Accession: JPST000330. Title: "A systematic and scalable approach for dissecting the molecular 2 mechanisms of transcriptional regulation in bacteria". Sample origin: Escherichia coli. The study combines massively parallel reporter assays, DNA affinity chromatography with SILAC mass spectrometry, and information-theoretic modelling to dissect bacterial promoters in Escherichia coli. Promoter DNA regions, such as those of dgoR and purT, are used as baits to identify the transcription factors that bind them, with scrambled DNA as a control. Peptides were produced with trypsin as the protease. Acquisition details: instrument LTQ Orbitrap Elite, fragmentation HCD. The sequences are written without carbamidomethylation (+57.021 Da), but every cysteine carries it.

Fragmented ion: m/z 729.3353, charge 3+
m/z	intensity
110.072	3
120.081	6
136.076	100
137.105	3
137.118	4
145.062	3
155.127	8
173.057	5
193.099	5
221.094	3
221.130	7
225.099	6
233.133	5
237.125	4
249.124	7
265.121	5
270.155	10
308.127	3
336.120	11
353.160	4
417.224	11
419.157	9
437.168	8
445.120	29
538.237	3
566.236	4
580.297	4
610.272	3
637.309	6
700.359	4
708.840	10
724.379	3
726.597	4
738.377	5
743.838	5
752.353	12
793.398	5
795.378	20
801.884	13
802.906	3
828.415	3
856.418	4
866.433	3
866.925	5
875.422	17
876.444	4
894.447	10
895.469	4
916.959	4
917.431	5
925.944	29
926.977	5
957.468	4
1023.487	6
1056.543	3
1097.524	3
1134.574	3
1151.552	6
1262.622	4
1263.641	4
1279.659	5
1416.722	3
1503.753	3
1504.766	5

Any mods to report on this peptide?
The answer is yes: a heavy SILAC label on K19.

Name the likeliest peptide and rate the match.
DGYTFVSHQQEVGTGYFDK(+8.01) 99%

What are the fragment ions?
110.072 -> Imm-H, 120.081 -> Imm-F, 136.076 -> Imm-Y, 137.118 -> y1-H2O, 145.062 -> a2, 155.127 -> y1, 173.057 -> b2, 193.099 -> internal-GY-CO, 221.094 -> internal-GY, 221.130 -> internal-TF-CO, 225.099 -> internal-SH, 237.125 -> internal-YT-CO, 249.124 -> internal-TF, 265.121 -> internal-YT, 270.155 -> y2, 308.127 -> a3, 336.120 -> b3, 353.160 -> internal-SHQ, 417.224 -> y3, 419.157 -> b4-H2O, 437.168 -> b4, 637.309 -> y5, 708.840 -> y12^2+, 743.838 -> y13-NH3^2+, 752.353 -> y13^2+, 795.378 -> y7, 801.884 -> y14^2+, 875.422 -> y15^2+, 876.444 -> y8-H2O, 894.447 -> y8, 917.431 -> y16-NH3^2+, 925.944 -> y16^2+, 1023.487 -> y9, 1151.552 -> y10

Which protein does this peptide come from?
Isocitrate lyase (aceA, P0A9G6), residues 392 to 410.

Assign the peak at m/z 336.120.
The ion b3 gives the peak at m/z 336.120; it corresponds to the first 3 residues (DGY), charge 1+.

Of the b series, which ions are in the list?
b2, b3 and b4.